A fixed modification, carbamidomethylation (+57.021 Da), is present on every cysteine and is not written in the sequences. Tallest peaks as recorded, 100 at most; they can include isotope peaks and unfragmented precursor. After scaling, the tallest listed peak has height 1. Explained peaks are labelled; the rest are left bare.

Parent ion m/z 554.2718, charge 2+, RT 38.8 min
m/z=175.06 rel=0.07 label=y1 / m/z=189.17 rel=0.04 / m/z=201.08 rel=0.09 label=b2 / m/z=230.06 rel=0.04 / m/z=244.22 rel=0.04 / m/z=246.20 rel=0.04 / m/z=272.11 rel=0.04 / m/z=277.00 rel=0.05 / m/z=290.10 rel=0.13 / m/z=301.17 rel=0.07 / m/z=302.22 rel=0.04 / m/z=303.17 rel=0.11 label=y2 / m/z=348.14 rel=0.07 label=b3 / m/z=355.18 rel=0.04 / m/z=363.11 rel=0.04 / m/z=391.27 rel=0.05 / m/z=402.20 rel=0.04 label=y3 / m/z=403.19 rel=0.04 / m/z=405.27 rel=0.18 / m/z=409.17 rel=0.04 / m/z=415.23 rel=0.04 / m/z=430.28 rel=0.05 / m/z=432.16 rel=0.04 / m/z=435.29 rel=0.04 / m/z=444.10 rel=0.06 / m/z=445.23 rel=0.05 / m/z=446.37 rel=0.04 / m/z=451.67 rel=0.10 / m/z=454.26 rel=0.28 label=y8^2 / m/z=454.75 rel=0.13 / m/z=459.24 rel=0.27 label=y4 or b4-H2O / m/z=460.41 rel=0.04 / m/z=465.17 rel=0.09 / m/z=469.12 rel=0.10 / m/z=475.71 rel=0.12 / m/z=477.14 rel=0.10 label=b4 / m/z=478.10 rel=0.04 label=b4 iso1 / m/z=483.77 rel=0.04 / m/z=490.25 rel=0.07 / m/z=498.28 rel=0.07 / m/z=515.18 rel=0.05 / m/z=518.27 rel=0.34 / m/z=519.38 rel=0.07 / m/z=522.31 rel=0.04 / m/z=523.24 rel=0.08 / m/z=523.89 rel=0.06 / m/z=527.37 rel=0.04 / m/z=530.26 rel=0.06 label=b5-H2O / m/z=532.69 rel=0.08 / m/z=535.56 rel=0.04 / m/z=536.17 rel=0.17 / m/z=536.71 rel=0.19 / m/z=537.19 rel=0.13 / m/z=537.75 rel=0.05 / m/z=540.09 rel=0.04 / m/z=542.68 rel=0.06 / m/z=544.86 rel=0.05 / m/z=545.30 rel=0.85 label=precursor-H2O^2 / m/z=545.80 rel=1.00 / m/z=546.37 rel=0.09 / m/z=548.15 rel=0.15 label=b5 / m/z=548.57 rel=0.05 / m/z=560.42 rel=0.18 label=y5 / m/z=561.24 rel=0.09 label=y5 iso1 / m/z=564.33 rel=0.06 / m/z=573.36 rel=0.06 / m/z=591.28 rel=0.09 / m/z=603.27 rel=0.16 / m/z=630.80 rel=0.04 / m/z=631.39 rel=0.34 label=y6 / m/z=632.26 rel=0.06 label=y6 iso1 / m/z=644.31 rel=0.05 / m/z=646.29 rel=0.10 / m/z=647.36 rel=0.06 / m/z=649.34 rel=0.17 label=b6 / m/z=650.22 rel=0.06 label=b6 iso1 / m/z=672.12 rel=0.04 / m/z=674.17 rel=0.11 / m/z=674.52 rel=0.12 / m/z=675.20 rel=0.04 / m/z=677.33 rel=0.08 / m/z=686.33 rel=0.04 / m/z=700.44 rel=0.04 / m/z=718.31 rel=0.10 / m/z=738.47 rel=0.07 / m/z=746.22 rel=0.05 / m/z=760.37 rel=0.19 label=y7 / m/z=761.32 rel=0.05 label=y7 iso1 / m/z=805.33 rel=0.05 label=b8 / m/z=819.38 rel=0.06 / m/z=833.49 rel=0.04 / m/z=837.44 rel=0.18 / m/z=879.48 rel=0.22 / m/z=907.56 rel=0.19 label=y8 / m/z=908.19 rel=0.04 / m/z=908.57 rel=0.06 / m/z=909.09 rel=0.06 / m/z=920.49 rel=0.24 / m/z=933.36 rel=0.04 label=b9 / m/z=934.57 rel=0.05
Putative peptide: AEFEATGVQR
Probability correct: 99%
Lower-ranked matches: none found
Modified residues: none
Formula: C47H74N14O17
Monoisotopic mass: 1106.5356 Da
Error: -5.9 ppm
From protein: C2 domain-containing protein (AB1Y20_022540, A0AB34JJB2)
Residues: 557-566
Observed mass: 1106.529 Da
Stretches of unproven order: A1-E2

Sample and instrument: The sample is from Prymnesium parvum. Recorded for this sample: strain: 12B1; material: lyophilized cell pellet; extract: tryptic peptides (urea/SDS lysate). Cleaved with trypsin. Instrument used: Orbitrap Fusion. Fragmentation used: CID. Fragments were measured at unit resolution, so match them within 0.5 m/z.